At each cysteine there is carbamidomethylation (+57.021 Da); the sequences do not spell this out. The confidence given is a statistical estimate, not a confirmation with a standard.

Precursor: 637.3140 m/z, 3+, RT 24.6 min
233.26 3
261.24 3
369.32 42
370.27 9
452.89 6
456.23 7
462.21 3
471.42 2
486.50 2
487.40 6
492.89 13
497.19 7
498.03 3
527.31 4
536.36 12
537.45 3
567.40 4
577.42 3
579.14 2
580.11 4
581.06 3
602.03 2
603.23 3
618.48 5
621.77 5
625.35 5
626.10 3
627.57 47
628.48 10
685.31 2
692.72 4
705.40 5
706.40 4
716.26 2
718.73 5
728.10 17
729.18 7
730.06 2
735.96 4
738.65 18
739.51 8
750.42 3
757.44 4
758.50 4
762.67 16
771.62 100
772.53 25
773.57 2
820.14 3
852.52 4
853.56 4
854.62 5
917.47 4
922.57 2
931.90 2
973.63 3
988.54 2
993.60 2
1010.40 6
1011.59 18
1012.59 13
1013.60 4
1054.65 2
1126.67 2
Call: HIALAPFTAACDDASPPR
Match probability: 0.99
Modified residues: only the fixed ones; Theoretical neutral mass: 1908.9152 Da; Mass error: +2.6 ppm; Matched intensity: 45%; Bonds covered: 9 of 17; Order not fixed by the main ion series: H1-L4, A5-P6, T8-A9, P16-R18
Interpreted peaks:
369.32,y3
370.27,y3 M+1
456.23,y4
527.31,y5
577.42,b11 2+
603.23,b6
728.10,b14 2+
738.65,y14 2+
750.42,b7
757.44,y7
762.67,b15-H2O 2+
771.62,b15 2+
917.47,y8
922.57,b9
988.54,y9
993.60,b10

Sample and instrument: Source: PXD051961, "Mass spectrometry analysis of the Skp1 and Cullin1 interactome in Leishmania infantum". Source species: Leishmania infantum. Experimental condition: material: promastigote cells; genotype: 3xmyc-mCherry::CUL1 tagged; treatment: anti-myc pull-down, bait CUL1; extract: anti-myc immunoprecipitate, on-bead tryptic digest. The protein sample was treated with trypsin for digestion. Mass spectrometer LTQ Orbitrap Velos, fragmentation CID. The fragment scans are low resolution (about ±0.5 m/z).